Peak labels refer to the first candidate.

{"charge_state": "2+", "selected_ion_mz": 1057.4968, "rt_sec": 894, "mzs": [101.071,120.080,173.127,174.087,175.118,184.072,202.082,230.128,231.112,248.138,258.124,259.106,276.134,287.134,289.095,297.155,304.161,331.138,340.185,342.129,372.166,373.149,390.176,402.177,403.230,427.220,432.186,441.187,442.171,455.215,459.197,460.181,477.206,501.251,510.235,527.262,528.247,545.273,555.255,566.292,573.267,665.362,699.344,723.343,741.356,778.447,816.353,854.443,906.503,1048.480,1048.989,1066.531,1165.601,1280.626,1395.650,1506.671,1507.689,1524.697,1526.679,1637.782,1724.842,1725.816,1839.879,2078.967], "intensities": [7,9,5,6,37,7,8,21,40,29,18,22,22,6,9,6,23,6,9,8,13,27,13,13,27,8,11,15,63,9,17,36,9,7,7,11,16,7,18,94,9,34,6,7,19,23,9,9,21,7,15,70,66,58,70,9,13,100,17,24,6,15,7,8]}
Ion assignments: y12 1524.697, y4 566.292, y8 1066.531, y11 1395.650, y9 1165.601, y10 1280.626, y1 175.118, b4-17 460.181, y5 665.362, a2 248.138, y3 403.230, b3-17 373.149, y13 1637.782, y2 304.161, y6 778.447, b2 276.134, b2-17 259.106, y7 906.503, b2-18 258.124, b4-18 459.197, prec-17^2+ 1048.989, b3 390.176, internal C(+57.02)QL 402.177, b3-18 372.166, b5-17 573.267, b4 477.206, F immonium 120.080, b7-18 816.353, internal C(+57.02)Q 289.095, internal NS 202.082, internal NS-18 184.072, prec-18^2+ 1048.480, a1 101.071, internal VC(+57.02)QL 501.251, internal NS-28 174.087, y2-17 287.134
Rank 1: QFNSIEDDVC(+57.02)QLVYVER
ID confidence: high
Alternatives: none close
Formula: C91H140N24O32S | Precursor mass error: +0.2 ppm | Explained intensity: 72% | Bonds covered: 15 of 16 | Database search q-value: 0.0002 | Neutral mass: 2112.979 Da | Order not fixed by the main ion series: Q1-F2

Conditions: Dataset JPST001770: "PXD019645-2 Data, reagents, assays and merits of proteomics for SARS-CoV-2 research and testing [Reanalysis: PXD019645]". The digesting enzyme was trypsin. Instrument for these spectra: Orbitrap Fusion Lumos.